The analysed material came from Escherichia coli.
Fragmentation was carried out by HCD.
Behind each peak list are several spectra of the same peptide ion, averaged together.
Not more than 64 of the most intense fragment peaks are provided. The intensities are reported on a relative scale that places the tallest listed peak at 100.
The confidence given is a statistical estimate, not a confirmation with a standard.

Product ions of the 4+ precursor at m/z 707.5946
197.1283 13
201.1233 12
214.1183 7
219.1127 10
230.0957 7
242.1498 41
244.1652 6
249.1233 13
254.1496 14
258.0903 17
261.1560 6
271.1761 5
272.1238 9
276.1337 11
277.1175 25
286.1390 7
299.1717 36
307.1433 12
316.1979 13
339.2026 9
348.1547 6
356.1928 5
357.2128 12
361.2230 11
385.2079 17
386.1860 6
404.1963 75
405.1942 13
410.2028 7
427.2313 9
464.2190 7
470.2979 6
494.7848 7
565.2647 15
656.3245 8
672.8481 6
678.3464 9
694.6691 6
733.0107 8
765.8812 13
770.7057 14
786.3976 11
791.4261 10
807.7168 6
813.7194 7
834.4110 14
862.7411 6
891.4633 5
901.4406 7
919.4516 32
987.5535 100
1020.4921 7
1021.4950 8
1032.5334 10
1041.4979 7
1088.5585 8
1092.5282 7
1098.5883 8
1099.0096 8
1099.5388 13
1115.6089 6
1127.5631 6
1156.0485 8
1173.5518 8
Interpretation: IGAFEIDDGELHGESPGDRTLTIPC(cam)K
Confidence: confident, 99%
Other candidates: -
Mods: carbamidomethylation on C25
Formula: C121H191N33O43S
Protein: Uncharacterized protein YebV (yebV, P64503)
Protein positions: 7-32
Species: Escherichia coli
Order not shown by the fragments: I1-A3, G9-H12, G13-E14, S15-D18, R19-T22, C25-K26
Matched peaks:
197.1283 13 unknown
201.1233 12 unknown
214.1183 7 unknown
219.1127 10 unknown
230.0957 7 unknown
242.1498 41 b3
244.1652 6 unknown
249.1233 13 unknown
254.1496 14 unknown
258.0903 17 unknown
261.1560 6 unknown
271.1761 5 unknown
272.1238 9 unknown
276.1337 11 internal-GAF
277.1175 25 unknown
286.1390 7 unknown
299.1717 36 unknown
307.1433 12 y2
316.1979 13 unknown
339.2026 9 unknown
348.1547 6 internal-AFE
356.1928 5 unknown
357.2128 12 unknown
361.2230 11 unknown
385.2079 17 unknown
386.1860 6 y3-H2O
404.1963 75 y3
405.1942 13 y3 13C
410.2028 7 unknown
427.2313 9 unknown
464.2190 7 unknown
470.2979 6 unknown
494.7848 7 y8^2
565.2647 15 unknown
656.3245 8 y18^3
672.8481 6 y12^2
678.3464 9 unknown
694.6691 6 y19^3
733.0107 8 y20^3
765.8812 13 y14^2
770.7057 14 y21^3
786.3976 11 unknown
791.4261 10 unknown
807.7168 6 unknown
813.7194 7 y22^3
834.4110 14 unknown
862.7411 6 y23^3
891.4633 5 unknown
901.4406 7 unknown
919.4516 32 unknown
987.5535 100 unknown
1020.4921 7 unknown
1021.4950 8 unknown
1032.5334 10 unknown
1041.4979 7 y19^2
1088.5585 8 unknown
1092.5282 7 unknown
1098.5883 8 unknown
1099.0096 8 y20^2
1099.5388 13 unknown
1115.6089 6 unknown
1127.5631 6 unknown
1156.0485 8 b22^2
1173.5518 8 unknown